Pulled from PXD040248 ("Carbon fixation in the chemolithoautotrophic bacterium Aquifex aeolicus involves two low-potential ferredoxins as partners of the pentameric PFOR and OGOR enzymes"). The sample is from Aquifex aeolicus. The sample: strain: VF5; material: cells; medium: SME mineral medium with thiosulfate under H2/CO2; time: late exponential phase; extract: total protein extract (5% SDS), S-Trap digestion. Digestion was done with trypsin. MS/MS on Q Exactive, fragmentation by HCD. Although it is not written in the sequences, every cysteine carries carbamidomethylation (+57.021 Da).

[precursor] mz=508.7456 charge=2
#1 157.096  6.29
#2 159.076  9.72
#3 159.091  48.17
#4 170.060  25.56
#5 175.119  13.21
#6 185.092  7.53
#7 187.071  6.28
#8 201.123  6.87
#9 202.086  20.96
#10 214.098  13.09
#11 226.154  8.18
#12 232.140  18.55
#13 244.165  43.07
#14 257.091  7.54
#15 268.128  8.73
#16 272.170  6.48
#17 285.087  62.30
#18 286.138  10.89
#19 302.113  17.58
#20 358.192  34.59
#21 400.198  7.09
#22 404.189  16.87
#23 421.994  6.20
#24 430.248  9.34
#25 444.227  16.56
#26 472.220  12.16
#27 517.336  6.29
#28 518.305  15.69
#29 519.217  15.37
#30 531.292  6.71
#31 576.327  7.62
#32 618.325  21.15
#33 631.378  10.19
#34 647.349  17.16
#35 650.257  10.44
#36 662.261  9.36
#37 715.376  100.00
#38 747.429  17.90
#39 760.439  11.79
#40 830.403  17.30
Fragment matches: 244.17: y2 | 430.25: y3 | 531.29: y4 | 618.33: y5 | 715.38: y6 | 358.19: y6^2 | 830.40: y7 | 302.11: b2 | 226.15: y2-H2O | 157.10: int PS-CO | 185.09: int PS | 268.13: int PST-H2O | 286.14: int PST | 472.22: int PSTW | 159.09: immonium W
First choice: WDPSTWPK, 0.99
Mods: none; Elemental formula: C49H65N11O13; Calculated mass: 1015.4763 Da; Error: +0.3 ppm; Explained intensity: 49%; Cleavages seen: 6 of 7; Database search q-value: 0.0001; From protein: Hydrogenase large subunit (mbhL1, O66895); Protein's organism: Aquifex aeolicus; Neutral mass: 1015.477 Da; Order not fixed by the main ion series: P7-K8